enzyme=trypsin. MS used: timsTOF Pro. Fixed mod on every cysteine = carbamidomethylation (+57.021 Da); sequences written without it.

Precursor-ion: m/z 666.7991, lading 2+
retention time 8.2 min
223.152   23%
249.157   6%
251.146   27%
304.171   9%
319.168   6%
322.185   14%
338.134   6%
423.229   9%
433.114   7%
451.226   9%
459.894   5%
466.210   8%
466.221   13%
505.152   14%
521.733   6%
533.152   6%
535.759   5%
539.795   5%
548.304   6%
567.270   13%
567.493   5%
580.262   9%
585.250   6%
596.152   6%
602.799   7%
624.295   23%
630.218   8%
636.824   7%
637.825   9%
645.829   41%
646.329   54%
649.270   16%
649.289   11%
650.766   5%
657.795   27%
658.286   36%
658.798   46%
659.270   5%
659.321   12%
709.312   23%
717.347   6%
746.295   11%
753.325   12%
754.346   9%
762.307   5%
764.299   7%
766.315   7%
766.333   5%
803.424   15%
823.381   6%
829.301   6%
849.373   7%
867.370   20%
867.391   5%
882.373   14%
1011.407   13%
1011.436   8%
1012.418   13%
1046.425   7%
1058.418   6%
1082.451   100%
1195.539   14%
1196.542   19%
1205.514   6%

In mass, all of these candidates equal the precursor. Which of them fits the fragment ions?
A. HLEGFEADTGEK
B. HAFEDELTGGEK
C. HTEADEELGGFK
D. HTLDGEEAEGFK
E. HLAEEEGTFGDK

Answer: E
Matched b and y ions by option: 3 for A, 1 for B, 1 for C, 1 for D and 14 for E.

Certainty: almost certain
Fragment ions: y10 (1082.45) | prec-NH3^2+ (658.29) | b2 (251.15) | prec-H2O^2+ (657.80) | b6 (709.31) | y6 (624.30) | a2 (223.15) | y11 M+1 (1196.54) | b3 (322.19) | y8 (882.37) | y11 (1195.54) | y5 (567.27) | y4 (466.22) | y7 (753.33) | a4 (423.23) | b3-H2O (304.17) | b5 (580.26) | b4 (451.23) | y9 (1011.44) | b8-H2O (849.37) | b7 (766.33) | b8 (867.39)